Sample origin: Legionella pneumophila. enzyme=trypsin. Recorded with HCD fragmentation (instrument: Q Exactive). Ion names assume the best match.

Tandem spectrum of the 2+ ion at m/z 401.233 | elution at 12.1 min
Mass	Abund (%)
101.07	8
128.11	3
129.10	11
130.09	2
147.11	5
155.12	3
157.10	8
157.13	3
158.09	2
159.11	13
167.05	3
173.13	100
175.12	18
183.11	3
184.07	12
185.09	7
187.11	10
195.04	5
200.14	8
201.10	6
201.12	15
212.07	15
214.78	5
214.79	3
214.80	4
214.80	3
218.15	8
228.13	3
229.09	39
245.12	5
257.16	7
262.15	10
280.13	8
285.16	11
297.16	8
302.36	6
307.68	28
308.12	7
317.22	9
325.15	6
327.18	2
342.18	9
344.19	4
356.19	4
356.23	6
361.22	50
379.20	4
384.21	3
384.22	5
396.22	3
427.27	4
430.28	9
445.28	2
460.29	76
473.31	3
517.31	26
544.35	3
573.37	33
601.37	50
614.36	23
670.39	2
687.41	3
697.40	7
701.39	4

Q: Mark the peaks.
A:
158.09,y1-NH3
175.12,y1
201.10,a2
212.07,b2-NH3
229.09,b2
245.12,y2-NH3
262.15,y2
325.15,b3-NH3
342.18,b3
344.19,y3-NH3
361.22,y3
460.29,y4
573.37,y5
670.39,y6-NH3
687.41,y6

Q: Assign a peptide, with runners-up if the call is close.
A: NNIVVSR
How sure: confident
Alternative assignments: n/a

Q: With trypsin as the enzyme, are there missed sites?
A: Count: 0.

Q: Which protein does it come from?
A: 30S ribosomal protein S1 (rpsA, A0A0C9PEH3), residues 164 to 170 (shared; other genes: 1).

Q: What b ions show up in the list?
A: b2 and b3.